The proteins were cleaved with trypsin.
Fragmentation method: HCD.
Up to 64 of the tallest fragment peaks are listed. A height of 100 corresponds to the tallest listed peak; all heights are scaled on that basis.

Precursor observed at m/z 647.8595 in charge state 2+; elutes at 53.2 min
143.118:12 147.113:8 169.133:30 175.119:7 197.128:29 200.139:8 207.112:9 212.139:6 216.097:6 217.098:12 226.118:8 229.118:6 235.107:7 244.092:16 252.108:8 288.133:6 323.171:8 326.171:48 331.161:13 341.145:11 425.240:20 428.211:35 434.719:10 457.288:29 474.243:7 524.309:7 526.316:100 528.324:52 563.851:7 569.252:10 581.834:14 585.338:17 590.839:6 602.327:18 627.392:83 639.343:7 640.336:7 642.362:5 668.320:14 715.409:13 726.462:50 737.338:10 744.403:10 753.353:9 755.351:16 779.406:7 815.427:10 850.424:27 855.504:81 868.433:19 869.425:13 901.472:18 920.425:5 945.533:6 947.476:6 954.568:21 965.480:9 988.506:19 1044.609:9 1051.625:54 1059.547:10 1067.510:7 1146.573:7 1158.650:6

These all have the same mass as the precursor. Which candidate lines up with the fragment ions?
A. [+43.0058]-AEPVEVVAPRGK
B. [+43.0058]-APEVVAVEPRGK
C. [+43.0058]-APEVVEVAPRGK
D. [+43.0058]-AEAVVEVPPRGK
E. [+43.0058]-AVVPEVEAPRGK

The answer is [+43.0058]-AEPVEVVAPRGK, option A. Compare the matched b and y ions: 14 for A, 6 for B, 9 for C, 6 for D and 4 for E.

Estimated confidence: 99%
Ion assignments:
* 147.113 = y1
* 169.133 = PV-CO internal
* 197.128 = PV internal
* 216.097 = a2
* 229.118 = VE internal
* 244.092 = b2
* 326.171 = EPV internal
* 341.145 = b3
* 425.240 = PVEV internal
* 457.288 = y4
* 524.309 = PVEVV internal
* 526.316 = y10++
* 528.324 = y5
* 569.252 = b5
* 581.834 = y11-H2O++
* 590.839 = y11++
* 627.392 = y6
* 639.343 = p-NH3++
* 668.320 = b6
* 726.462 = y7
* 855.504 = y8
* 954.568 = y9
* 1051.625 = y10